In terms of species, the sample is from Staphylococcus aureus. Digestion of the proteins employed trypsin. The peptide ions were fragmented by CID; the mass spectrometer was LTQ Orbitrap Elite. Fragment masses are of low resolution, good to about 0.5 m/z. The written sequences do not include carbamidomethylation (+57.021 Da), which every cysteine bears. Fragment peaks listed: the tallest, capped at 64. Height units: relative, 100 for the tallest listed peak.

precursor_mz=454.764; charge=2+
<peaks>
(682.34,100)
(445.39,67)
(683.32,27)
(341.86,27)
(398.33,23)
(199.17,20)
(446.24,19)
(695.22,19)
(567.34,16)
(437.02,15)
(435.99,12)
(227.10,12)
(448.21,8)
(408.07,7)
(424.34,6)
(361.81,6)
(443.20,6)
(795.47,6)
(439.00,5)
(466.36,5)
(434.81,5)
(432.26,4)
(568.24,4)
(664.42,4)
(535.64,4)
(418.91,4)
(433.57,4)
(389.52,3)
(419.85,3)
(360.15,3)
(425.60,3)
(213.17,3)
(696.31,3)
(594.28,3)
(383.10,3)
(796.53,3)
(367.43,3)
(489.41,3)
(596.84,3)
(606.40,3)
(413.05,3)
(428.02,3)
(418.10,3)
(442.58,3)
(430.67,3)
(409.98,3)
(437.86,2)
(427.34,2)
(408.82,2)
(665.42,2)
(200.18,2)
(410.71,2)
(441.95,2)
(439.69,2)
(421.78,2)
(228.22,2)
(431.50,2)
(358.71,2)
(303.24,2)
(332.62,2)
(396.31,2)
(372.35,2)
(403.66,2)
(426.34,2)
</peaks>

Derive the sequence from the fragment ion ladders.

Precursor (2+) at m/z 454.764: neutral mass 907.513 Da.

Reading the y ions from the C-terminus, with water plus a proton (19.018) as the start:
y2 303.24: +284.22 = a mass that would fit F + H, or H + M(+15.99), or K/Q + R
y3 466.36: +163.12 = Y
y4 567.34: +100.98 = T
y5 682.34: +115.00 = D
y6 795.47: +113.13 = L/I
From the last y ion up to MH+: 113.05 = L/I

b series, reading in from the N-terminus, initial value a proton (1.007):
b2 227.10: +226.09 = a mass that would fit E + P, or L/I + L/I
b4 443.20: +216.10 = a mass that would fit D + T, or E + S
b5 606.40: +163.20 = Y
From: last b ion; to: whole peptide (MH+ - H2O); difference: 284.11 = a mass that would fit F + H, or H + M(+15.99), or K/Q + R

Sequence with mass gaps: LLDTY[gap 284.22]. I and L are not distinguished.

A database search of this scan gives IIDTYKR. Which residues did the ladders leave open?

KR weighs 284.196, for the gap of 284.22.
Calculated mass 907.513 Da; observed 907.513 Da.

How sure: firm, 99%
Fragment matches: a2 = 199.17, b2 = 227.10, y2 = 303.24, y5(2+) = 341.86, y6(2+) = 398.33, b4 = 443.20, p-18(2+) = 445.39, y3-18 = 448.21, y3 = 466.36, y4 = 567.34, y4 iso1 = 568.24, b5 = 606.40, y5-18 = 664.42, y5 = 682.34, y5 iso1 = 683.32, y6 = 795.47, y6 iso1 = 796.53